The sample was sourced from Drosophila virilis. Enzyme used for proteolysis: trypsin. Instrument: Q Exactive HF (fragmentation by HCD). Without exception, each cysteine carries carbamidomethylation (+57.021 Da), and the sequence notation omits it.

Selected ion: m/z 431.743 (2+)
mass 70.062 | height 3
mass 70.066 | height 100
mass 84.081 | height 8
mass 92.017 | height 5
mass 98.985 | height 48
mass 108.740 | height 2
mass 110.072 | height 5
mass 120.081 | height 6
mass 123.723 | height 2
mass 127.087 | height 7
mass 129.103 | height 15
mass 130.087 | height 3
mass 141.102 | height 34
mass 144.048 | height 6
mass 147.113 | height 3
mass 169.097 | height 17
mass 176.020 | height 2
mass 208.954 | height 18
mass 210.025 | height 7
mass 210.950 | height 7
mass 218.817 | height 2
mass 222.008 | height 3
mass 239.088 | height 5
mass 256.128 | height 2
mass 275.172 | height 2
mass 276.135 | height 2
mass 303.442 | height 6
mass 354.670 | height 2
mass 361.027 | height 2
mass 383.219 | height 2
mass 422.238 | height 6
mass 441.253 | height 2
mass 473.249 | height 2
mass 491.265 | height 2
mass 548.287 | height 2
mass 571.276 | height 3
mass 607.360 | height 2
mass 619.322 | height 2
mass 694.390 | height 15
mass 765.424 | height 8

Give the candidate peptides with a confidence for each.
PASGKFQK (0.99)

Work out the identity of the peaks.
70.07 [P immonium], 84.08 [K-NH3 immonium], 120.08 [F immonium], 129.10 [y1-H2O], 130.09 [y1-NH3], 141.10 [a2], 147.11 [y1], 169.10 [b2], 256.13 [b3], 275.17 [y2], 276.14 [internal-FQ], 383.22 [y7²⁺], 422.24 [y3], 441.25 [b5], 571.28 [b6-NH3], 607.36 [y5], 694.39 [y6], 765.42 [y7]

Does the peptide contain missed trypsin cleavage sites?
The peptide has 1, after K5.

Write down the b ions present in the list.
b2, b3 and b5.